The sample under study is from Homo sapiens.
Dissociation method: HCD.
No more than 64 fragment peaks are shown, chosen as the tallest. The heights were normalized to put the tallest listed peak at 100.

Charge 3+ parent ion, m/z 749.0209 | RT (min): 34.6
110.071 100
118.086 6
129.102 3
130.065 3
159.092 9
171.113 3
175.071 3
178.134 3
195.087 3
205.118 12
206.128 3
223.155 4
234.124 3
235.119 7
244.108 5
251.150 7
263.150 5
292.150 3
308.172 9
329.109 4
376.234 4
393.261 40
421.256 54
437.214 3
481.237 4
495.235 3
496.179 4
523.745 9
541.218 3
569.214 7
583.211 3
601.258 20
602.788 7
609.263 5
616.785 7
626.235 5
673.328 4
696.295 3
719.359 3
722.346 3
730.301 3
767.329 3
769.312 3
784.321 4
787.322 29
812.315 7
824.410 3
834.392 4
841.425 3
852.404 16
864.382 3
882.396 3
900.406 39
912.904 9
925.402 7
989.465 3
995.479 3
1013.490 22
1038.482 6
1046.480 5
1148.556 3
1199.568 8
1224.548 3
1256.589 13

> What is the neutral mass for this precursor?
The calculation (m/z − 1.00728) × 3 returns 2244.041 Da.

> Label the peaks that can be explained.
- 118.086: y1
- 205.118: y2
- 292.150: y3
- 601.258: y6
- 730.301: y7
- 787.322: y8
- 900.406: y9
- 1013.490: y10
- 1199.568: y11
- 1256.589: y12
- 864.382: y16²⁺
- 912.904: y17²⁺
- 171.113: b2
- 421.256: b4
- 852.404: b8
- 989.465: b9
- 495.235: b9²⁺
- 1046.480: b10
- 523.745: b10²⁺
- 616.785: b11²⁺
- 673.328: b12²⁺
- 769.312: y8-H2O
- 882.396: y9-H2O
- 995.479: y10-H2O
- 834.392: b8-H2O
- 393.261: a4
- 824.410: a8
- 175.071: int. SS
- 195.087: int. HG
- 223.155: int. IH-CO
- 235.119: int. HP
- 244.108: int. GW
- 251.150: int. IH
- 308.172: int. GIH
- 437.214: int. LGEH
- 569.214: int. PSSC[Carbamidomethyl]H
- 626.235: int. PSSC[Carbamidomethyl]HG
- 110.071: imm H
- 159.092: imm W

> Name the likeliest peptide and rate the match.
LGIHPSSC[Carbamidomethyl]HGWILGEHGDSSV
How sure: 0.99

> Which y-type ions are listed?
y1, y2, y3, y6, y7, y8, y9, y10, y11, y12, y16 and y17.

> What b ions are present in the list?
b2, b4, b8, b9, b10, b11 and b12.

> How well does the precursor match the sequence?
+1.2 ppm, based on a calculated m/z of 749.0200.